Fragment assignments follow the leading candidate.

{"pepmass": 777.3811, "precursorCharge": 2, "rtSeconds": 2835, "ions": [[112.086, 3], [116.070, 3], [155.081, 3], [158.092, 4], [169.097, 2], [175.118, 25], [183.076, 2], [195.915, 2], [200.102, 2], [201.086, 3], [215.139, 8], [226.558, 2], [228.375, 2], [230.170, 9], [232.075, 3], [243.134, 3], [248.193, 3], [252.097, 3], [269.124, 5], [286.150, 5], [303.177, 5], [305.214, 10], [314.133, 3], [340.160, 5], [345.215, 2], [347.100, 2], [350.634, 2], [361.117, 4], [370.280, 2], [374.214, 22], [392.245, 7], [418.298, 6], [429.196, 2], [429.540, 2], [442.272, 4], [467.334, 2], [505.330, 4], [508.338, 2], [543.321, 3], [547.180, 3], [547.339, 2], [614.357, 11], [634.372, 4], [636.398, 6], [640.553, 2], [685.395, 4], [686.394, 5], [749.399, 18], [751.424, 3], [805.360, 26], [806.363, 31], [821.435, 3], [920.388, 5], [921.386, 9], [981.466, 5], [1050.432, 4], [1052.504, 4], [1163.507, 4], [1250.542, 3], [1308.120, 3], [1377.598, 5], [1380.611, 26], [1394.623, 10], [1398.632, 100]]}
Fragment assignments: 175.118 (y1 +R); 303.177 (y2 +Q); 374.214 (y3 +A); 805.360 (y7); 920.388 (y8 +D); 392.245 (b1 +(tmtpro)-S); 505.330 (b2 +L); 634.372 (b3 +E); 749.399 (b4 +D); 158.092 (y1-NH3); 286.150 (y2-NH3); 347.100 (int. DAC(cam)); 361.117 (int. C(cam)AE); 429.196 (int. LEDA); 112.086 (immonium R-NH3); 305.214 (intact tag)
Match: (tmtpro)-SLEDAC(cam)AEAQR, probability 99%
Modifications: a TMTpro tag on the N-terminus and carbamidomethylation on C6 | Intensity explained: 30% | Bonds covered: 7 of 10 | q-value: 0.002 | Neutral mass: 1552.748 Da

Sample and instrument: The sample was sourced from Mus musculus. Conditions of this sample: material: chondrocytes; extract: total protein (unenriched); fraction: 11. Peptides were generated by digestion with trypsin. Measured on Orbitrap Fusion Lumos.